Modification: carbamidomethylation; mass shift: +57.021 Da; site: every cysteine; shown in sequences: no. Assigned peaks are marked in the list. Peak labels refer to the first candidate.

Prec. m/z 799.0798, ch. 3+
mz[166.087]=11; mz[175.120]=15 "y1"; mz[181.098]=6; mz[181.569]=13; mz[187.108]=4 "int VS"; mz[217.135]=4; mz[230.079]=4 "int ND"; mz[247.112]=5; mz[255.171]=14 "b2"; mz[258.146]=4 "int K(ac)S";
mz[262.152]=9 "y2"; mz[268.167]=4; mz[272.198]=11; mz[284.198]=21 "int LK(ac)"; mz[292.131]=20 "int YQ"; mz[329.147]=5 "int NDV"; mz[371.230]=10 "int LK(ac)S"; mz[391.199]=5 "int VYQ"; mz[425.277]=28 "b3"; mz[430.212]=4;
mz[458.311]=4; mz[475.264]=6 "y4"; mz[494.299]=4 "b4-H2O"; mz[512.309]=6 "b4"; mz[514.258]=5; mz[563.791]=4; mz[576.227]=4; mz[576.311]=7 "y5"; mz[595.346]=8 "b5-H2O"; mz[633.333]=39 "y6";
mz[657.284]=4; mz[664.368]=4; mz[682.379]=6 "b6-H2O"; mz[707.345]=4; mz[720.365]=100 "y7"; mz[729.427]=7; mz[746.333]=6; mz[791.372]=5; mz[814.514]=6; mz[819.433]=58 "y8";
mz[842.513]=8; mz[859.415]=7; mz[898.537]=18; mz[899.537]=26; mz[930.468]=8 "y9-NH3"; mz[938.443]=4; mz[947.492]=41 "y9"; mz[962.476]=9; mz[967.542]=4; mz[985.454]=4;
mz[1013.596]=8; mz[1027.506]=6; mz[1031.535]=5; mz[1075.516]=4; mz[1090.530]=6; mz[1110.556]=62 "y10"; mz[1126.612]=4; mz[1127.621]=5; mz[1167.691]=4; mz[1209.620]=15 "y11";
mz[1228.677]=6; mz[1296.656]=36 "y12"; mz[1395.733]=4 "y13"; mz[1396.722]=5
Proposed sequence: (ac)-VLK(ac)STSANDVSVYQVSGTNVSR
Confidence in the match: secure, 99%
Modifications: acetylation on the N-terminus and acetylation on K3; Formula: C101H167N29O38; Calculated monoisotopic mass: 2394.2027 Da; Precursor mass error: +6.2 ppm; Bonds covered: 15 of 21; Source protein: Ribosome biogenesis protein ENP2 (ENP2, P48234); Protein positions: 2-23; Protein's organism: Saccharomyces cerevisiae; Precursor neutral mass: 2394.218 Da

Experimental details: In terms of species, the sample is from Saccharomyces cerevisiae. Experimental condition: material: cells; medium: medium lacking leucine and uracil. Protease: trypsin. MS instrument: Orbitrap Eclipse | fragmentation: HCD.